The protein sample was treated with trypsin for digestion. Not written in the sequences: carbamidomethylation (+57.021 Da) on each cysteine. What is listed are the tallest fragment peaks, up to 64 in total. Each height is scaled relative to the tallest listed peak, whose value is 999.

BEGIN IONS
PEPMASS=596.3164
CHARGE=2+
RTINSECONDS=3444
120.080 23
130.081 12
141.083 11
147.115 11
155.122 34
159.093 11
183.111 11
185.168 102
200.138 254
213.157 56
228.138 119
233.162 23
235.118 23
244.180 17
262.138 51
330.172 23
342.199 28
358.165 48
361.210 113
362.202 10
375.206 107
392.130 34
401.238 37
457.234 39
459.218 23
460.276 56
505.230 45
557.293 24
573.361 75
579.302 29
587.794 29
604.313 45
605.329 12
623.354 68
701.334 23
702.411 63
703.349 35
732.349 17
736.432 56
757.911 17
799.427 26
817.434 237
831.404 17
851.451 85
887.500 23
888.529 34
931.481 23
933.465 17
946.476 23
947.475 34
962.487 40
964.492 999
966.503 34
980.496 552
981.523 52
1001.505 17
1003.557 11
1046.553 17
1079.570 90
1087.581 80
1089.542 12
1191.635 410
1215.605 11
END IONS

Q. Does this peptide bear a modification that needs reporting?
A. The answer is no.

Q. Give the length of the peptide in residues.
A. Number of residues: 10.

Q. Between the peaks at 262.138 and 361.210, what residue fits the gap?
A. The separation is 99.072, consistent with valine (V) at residue mass 99.068.

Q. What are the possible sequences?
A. NLFDELVVDK
Match probability: 99%

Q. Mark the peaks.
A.
mz,ion
964.492,y8
1191.635,parent
200.138,a2
817.434,y7
228.138,b2
361.210,y3
375.206,b3
185.168,internal LV-CO
573.361,y5
702.411,y6
213.157,internal LV
460.276,y4
262.138,y2
358.165,b3-NH3
505.230,internal LFDE
457.234,internal DELV
947.475,y8-NH3
587.794,parent-NH3 2+
342.199,internal ELV
799.427,y7-H2O
946.476,y8-H2O
120.080,immonium F
831.404,b7
732.349,b6
147.115,y1

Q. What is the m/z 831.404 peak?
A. The m/z 831.404 peak is b7, meaning the first 7 residues (NLFDELV), charge 1+.

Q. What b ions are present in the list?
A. b2, b3, b6 and b7.

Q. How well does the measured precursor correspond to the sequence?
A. The m/z should be 596.3164 in theory, so the error is 0.0 ppm.

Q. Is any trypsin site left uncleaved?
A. It has none.